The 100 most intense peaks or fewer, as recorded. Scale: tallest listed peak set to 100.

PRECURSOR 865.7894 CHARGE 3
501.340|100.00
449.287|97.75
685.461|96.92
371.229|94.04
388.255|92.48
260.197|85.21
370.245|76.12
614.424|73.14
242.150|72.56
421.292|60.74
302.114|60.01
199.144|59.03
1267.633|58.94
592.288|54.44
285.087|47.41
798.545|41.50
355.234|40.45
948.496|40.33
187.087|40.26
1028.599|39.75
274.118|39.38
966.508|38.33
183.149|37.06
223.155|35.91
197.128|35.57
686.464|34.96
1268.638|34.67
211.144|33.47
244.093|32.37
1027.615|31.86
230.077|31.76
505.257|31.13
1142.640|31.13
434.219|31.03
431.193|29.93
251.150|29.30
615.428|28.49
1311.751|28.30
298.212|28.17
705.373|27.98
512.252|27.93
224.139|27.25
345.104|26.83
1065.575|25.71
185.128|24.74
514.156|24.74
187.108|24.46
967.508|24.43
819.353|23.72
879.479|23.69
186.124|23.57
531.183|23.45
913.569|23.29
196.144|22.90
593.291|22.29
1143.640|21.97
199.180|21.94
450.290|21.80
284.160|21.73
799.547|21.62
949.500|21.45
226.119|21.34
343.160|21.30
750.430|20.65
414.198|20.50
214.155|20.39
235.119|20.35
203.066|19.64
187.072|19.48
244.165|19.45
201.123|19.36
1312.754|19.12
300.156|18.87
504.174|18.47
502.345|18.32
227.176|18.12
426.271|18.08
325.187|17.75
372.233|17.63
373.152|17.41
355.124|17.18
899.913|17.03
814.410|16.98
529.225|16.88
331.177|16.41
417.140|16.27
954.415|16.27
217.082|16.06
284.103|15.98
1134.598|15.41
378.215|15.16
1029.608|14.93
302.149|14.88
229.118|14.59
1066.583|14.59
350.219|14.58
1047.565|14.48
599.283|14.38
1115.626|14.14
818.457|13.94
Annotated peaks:
y(2) +LK 260.20
y(3) +Q 388.26
y(4) +I 501.34
y(5) +L 614.42
y(6) +A 685.46
y(7) +L 798.55
y(8) +D 913.57
y(9) +N 1027.62
y(10) +D 1142.64
b(2) +VV 199.14
b(4) +LH 449.29
b(7) +PGF 750.43
b(8) +Q[Deamidated] 879.48
b(9) +S 966.51
b(10) +V 1065.58
b(12) +SD 1267.63
y(3)-H2O 370.25
y(3)-NH3 371.23
b(9)-H2O 948.50
b(10)-H2O 1047.57
b(11)-H2O 1134.60
a(4) 421.29
int(LAL) 298.21
int(DLA) 300.16
int(PGF) 302.15
int(NDL) 343.16
int(DND) 345.10
int(VLH) 350.22
int(LIQ) 355.23
int(NDLA) 414.20
int(DWD) 417.14
int(ALIQ) 426.27
int(PGFQ[Deamidated]) 431.19
int(SDWD) 504.17
int(DWDN) 531.18
y(3)-NH3 isotope 372.23
b(4) isotope 450.29
y(4) isotope 502.35
y(5) isotope 615.43
y(6) isotope 686.46
y(7) isotope 799.55
b(9)-H2O isotope 949.50
b(9) isotope 967.51
b(10) isotope 1066.58
y(10) isotope 1143.64
b(12) isotope 1268.64
Potential peptides: {"VVLHPGFQ[Deamidated]SVSDWDNDLALIQLK": "near certain, 99%"}
Elemental formula: C119H183N29O36 | Calculated mass: 2594.3381 Da | Explained intensity: 55% | Cleavages seen: 16 of 22 | Precursor neutral mass: 2594.346 Da | Stretches of unproven order: L3-H4, P5-F7, S11-D12, L22-K23

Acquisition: Sample conditions: organism: Vibrio anguillarum. Digestion of the proteins employed trypsin. Recorded with HCD fragmentation (instrument: Q Exactive).